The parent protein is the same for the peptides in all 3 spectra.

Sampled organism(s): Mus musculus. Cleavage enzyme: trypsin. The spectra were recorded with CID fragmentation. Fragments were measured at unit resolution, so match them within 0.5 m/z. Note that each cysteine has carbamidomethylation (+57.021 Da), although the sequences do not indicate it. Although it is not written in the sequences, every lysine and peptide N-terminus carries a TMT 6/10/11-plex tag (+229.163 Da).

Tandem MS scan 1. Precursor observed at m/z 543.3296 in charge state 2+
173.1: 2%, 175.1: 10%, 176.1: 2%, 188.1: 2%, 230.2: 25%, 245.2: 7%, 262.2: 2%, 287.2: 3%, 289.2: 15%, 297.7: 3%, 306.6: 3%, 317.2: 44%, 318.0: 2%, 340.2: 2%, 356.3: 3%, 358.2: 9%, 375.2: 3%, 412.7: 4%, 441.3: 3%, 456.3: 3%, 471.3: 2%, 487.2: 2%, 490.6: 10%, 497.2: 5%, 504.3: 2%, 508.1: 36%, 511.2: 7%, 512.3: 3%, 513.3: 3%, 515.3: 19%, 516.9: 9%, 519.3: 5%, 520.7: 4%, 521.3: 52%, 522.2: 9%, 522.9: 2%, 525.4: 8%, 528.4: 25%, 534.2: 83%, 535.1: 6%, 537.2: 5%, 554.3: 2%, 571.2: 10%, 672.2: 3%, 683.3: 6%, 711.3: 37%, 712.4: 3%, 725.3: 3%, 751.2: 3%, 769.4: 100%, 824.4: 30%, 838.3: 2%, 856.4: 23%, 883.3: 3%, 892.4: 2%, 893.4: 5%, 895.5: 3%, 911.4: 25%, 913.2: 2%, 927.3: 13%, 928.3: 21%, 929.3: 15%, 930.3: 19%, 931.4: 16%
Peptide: SPTPVLSR
Reliability: confident
Other candidates: none
Peak annotations: {"175.1": "y_1", "262.2": "y_2", "375.2": "y_3", "571.2": "y_5", "769.4": "y_7", "317.2": "b_1", "515.3": "b_3", "711.3": "b_5", "824.4": "b_6", "911.4": "b_7", "358.2": "y_3-NH3", "456.3": "y_4-H2O", "554.3": "y_5-NH3", "497.2": "b_3-H2O", "289.2": "a_1", "487.2": "a_3", "534.2": "p-H2O++", "712.4": "b_5 isotope"}

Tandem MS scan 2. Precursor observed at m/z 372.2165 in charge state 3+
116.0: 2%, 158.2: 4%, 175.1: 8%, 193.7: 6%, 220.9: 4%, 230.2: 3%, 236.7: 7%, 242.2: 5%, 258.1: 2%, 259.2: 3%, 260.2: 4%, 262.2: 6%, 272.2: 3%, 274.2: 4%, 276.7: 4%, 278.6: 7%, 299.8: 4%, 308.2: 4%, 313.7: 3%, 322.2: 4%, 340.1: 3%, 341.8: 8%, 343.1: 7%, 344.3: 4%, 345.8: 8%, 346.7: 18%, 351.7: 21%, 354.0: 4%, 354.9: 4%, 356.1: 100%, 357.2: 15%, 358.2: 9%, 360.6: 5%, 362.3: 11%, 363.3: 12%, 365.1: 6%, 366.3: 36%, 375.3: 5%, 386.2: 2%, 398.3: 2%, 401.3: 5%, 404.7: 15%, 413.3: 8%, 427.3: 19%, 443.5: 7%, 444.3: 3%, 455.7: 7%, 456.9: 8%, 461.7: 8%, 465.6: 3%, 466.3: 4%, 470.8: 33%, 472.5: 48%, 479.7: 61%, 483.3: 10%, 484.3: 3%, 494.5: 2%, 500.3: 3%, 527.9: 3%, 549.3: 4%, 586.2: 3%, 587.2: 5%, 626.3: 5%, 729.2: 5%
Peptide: RPCPLSR
Reliability: confident
Other candidates: none
Peak annotations: {"175.1": "y_1", "262.2": "y_2", "375.3": "y_3", "472.5": "y_4", "386.2": "b_1", "483.3": "b_2", "427.3": "b_5++", "470.8": "b_6++", "461.7": "b_6-H2O++", "366.3": "p-H2O+++", "484.3": "b_2 isotope"}

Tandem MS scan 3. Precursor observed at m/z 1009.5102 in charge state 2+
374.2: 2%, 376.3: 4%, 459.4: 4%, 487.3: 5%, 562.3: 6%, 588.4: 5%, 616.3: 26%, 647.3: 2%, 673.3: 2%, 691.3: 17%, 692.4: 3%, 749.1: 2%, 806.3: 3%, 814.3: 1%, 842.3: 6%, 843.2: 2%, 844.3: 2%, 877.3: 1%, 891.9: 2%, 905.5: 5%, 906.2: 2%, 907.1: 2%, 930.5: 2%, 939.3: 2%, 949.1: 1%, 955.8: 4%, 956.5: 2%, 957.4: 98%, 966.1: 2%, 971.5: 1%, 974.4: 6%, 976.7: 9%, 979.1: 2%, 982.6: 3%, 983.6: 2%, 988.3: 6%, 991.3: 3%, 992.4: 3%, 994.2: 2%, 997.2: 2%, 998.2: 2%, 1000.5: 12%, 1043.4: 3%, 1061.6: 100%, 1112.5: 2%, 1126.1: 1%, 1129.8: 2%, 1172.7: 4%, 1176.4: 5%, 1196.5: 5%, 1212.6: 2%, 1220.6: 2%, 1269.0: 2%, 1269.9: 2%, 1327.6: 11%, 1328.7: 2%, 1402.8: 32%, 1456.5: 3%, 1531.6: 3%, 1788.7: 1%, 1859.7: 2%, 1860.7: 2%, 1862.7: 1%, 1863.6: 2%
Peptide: SGLEPEDPSADEWK
Reliability: confident
Other candidates: none
Peak annotations: {"376.3": "y_1", "562.3": "y_2", "691.3": "y_3", "806.3": "y_4", "1061.6": "y_7", "1176.4": "y_8", "1402.8": "y_10", "1531.6": "y_11", "487.3": "b_3", "616.3": "b_4", "842.3": "b_6", "957.4": "b_7", "1212.6": "b_10", "1327.6": "b_11", "1456.5": "b_12", "673.3": "y_3-H2O", "1043.4": "y_7-H2O", "939.3": "b_7-H2O", "459.4": "a_3", "588.4": "a_4", "1000.5": "p-H2O++", "692.4": "y_3 isotope", "843.2": "b_6 isotope", "1328.7": "b_11 isotope"}

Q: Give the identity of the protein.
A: Sorbin and SH3 domain-containing protein 1 (Sorbs1, Q62417).

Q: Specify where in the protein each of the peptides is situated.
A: SGLEPEDPSADEWK (69-82), RPCPLSR (607-613), SPTPVLSR (707-714).

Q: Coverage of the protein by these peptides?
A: The protein has 1290 residues and they cover 29 of them (2%).